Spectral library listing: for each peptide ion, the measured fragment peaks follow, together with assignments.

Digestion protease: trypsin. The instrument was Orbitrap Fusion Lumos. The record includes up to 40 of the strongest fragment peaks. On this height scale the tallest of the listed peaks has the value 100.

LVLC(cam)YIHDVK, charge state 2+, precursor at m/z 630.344
129.102 10 y1-H2O
136.076 18 Imm-Y
147.113 11 y1
155.118 7
159.076 9
175.119 12
183.113 12
185.165 41 a2
200.139 78
213.160 23 b2
228.135 19
239.154 16
246.181 10 y2
253.093 9
437.186 10 internal LC(cam)Y
498.267 21 y4
529.241 7 internal YIHD
587.314 10
611.350 8 y5
689.272 10
717.361 9
757.382 9 y6-NH3
759.414 7
768.399 13
774.413 20 y6
788.342 9
802.358 15
803.390 31
833.399 14
867.388 8
868.389 17
901.431 11
934.451 39 y7
949.447 7
960.491 13
966.452 24
967.455 100
1031.456 39
1047.528 55 y8
1241.612 18
Probability: 99%